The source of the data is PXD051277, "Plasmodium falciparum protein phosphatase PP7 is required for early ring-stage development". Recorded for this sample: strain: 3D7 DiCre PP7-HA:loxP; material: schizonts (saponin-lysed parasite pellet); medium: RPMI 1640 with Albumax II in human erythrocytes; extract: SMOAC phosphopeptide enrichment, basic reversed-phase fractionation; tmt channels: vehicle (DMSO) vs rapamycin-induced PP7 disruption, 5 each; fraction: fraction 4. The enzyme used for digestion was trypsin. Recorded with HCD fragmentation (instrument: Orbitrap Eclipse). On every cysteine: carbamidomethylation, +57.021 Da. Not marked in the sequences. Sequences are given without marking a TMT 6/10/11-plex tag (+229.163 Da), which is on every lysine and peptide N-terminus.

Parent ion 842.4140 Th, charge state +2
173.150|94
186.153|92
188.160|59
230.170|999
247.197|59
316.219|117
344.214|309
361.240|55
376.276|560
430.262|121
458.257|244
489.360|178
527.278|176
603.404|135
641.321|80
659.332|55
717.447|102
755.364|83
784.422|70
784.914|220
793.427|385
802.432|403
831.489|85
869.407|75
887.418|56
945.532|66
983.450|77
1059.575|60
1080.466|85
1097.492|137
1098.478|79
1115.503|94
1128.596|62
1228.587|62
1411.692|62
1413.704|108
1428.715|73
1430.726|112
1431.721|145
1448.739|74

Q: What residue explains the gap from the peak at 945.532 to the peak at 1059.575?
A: Delta = 114.043; match: asparagine (N) (residue mass 114.043).

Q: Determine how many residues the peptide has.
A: The peptide has 10 residues.

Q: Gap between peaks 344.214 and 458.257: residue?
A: The difference is 114.043, which corresponds to asparagine (N), residue mass 114.043.

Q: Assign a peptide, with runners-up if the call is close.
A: NNS[Phospho]NNNNNIK
Match confidence: high
Could also be: none

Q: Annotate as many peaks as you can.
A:
376.276 → y1
489.360 → y2
603.404 → y3
717.447 → y4
831.489 → y5
945.532 → y6
1059.575 → y7
344.214 → b1
458.257 → b2
1128.596 → y8-H3PO4
527.278 → b3-H3PO4
641.321 → b4-H3PO4
755.364 → b5-H3PO4
869.407 → b6-H3PO4
983.450 → b7-H3PO4
1097.492 → b8-H3PO4
316.219 → a1
430.262 → a2
793.427 → prec-H3PO4++
230.170 → cleaved tag